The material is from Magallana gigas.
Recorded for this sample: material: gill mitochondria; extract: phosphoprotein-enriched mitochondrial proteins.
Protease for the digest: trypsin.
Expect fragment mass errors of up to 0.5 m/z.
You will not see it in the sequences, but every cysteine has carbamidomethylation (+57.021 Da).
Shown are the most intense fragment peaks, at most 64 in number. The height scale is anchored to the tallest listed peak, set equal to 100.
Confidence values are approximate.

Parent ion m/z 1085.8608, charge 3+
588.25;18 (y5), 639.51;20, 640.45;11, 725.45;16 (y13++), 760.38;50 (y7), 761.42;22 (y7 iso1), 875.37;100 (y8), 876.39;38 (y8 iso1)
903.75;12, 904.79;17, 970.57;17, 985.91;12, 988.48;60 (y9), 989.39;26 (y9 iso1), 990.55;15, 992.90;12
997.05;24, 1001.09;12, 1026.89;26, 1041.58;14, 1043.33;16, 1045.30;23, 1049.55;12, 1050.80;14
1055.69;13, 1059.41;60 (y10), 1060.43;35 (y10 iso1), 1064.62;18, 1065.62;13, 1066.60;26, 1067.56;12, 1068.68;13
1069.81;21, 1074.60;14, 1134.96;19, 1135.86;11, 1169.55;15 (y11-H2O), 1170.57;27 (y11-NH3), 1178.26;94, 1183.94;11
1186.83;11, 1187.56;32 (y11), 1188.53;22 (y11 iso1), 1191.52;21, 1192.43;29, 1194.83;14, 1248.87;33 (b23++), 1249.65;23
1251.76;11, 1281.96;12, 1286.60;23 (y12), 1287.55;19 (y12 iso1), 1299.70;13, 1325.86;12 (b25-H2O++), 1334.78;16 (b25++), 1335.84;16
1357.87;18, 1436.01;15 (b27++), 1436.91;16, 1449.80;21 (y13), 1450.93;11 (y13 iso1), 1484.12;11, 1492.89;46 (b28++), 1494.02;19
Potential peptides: {"TNDINKPEGIPANTILDYVQAIDGDSDNPR": "90%"}
PTMs: none; Monoisotopic mass: 3254.5691 Da; Precursor error: -2.6 ppm; Matched intensity: 49%; Bonds covered: 10 of 29; Order not shown by the fragments: T1-D17, G24-D25, S26-D27, P29-R30